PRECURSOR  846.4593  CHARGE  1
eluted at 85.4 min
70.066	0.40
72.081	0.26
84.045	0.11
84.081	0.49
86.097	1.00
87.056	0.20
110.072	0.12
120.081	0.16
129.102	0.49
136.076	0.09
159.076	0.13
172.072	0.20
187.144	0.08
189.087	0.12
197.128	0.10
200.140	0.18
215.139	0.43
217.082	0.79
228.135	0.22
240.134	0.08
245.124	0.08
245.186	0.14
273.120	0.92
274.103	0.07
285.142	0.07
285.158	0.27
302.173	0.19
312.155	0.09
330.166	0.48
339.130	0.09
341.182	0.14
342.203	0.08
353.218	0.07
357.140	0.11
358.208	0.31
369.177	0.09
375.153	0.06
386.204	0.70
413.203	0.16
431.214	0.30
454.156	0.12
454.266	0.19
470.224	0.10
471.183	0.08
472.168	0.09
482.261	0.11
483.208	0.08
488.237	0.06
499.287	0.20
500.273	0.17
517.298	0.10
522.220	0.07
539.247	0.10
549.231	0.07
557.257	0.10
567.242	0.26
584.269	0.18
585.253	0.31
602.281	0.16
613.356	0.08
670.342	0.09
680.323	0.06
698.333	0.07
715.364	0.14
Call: SEITGNLL (0.99)
Chemical formula: C36H63N9O14
Backbone bonds with an ion: 6 of 7
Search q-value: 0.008
Neutral mass: 845.452 Da
Residues whose order the peaks leave open: S1-E2
Fragment assignments:
  84.05 imm(E-H2O)
  86.10 imm(L/I)
  87.06 imm(N)
  189.09 a(2)
  217.08 b(2)
  245.19 y(2)
  273.12 internal-TGN
  285.16 internal-GNL
  302.17 a(3)
  330.17 b(3)
  386.20 internal-ITGN
  413.20 b(4)-H2O
  431.21 b(4)
  470.22 b(5)-H2O
  488.24 b(5)
  499.29 y(5)-H2O
  500.27 y(5)-NH3
  517.30 y(5)
  584.27 b(6)-H2O
  585.25 b(6)-NH3
  602.28 b(6)
  613.36 y(6)-NH3
  698.33 b(7)-NH3
  715.36 b(7)

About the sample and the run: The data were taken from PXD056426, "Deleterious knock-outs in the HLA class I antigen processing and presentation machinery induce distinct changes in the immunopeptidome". Sample: Homo sapiens. The sample: strain: HAP1; material: cultured cells; extract: HLA class I immunopeptides (W6/32 immunoprecipitation). Take into account that no protease digestion was applied to these peptides. Fragmentation was carried out by HCD, with Q Exactive HF as the instrument.